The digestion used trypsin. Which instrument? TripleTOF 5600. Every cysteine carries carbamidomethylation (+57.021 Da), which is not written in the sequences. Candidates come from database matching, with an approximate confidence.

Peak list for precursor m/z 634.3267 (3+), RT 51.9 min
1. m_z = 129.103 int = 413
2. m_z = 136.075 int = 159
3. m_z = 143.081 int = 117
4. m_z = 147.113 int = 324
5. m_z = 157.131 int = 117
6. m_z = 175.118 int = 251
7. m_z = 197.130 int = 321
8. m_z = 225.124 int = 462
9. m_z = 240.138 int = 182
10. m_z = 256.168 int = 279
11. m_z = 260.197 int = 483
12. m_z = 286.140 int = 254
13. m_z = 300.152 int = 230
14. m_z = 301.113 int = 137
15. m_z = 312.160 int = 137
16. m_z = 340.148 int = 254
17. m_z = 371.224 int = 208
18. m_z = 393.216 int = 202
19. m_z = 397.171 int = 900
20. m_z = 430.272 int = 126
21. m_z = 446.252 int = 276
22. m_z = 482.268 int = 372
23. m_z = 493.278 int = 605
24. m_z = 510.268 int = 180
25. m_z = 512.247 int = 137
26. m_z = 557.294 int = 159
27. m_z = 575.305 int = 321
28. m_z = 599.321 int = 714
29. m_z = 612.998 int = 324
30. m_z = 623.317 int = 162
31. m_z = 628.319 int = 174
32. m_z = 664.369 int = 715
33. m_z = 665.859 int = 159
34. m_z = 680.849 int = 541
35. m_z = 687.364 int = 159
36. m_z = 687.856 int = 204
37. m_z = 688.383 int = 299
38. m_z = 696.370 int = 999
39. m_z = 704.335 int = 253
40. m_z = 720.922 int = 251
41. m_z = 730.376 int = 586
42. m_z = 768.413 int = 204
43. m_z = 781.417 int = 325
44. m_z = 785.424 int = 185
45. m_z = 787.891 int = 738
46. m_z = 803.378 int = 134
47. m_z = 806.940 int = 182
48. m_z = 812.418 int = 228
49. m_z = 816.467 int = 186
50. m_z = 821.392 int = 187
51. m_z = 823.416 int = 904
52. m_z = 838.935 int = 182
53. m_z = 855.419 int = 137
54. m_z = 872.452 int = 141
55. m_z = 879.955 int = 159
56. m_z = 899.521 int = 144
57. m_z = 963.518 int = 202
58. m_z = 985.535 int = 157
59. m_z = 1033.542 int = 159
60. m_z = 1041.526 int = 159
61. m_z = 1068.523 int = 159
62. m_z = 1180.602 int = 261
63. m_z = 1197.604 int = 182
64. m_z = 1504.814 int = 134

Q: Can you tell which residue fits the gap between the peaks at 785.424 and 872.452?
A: Delta = 87.028; match: serine (S) (residue mass 87.032).

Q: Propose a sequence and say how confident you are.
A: AALADVYPDLSPEEVRR (0.99)

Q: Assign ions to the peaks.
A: {"imm(Y)": 136.075, "b2": 143.081, "y1": 175.118, "b3": 256.168, "int. ADV": 286.140, "int. LAD": 300.152, "y6^2+": 393.216, "y8^2+": 493.278, "y10^2+": 599.321, "p-H2O^3+": 628.319, "y11^2+": 680.849, "y5": 688.383, "y12^2+": 730.376, "y6-NH3": 768.413, "y6": 785.424, "y13^2+": 787.891, "y14^2+": 823.416, "y7-NH3": 855.419, "y7": 872.452, "y15^2+": 879.955, "y8": 985.535, "y10-NH3": 1180.602, "y10": 1197.604}